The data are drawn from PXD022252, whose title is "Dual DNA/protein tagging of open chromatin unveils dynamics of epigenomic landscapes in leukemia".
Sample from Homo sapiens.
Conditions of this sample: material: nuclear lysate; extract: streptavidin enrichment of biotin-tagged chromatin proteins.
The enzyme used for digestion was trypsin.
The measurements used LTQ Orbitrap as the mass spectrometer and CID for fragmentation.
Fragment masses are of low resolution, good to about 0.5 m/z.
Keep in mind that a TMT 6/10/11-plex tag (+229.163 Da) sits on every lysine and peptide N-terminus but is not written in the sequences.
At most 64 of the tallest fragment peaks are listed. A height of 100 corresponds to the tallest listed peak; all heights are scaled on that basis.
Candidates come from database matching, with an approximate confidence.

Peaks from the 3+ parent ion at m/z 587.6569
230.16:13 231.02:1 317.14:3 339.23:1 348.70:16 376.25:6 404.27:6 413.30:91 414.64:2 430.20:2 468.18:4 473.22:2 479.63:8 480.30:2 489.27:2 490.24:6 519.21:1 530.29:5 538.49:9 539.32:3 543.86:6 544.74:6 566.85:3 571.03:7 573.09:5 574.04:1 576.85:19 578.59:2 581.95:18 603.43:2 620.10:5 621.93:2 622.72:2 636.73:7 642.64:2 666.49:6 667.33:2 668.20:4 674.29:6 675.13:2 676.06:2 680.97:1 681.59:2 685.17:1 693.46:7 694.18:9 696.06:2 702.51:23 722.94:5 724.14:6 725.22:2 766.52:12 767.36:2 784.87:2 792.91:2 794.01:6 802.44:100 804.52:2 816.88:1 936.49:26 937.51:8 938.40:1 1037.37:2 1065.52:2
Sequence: no peptide assigned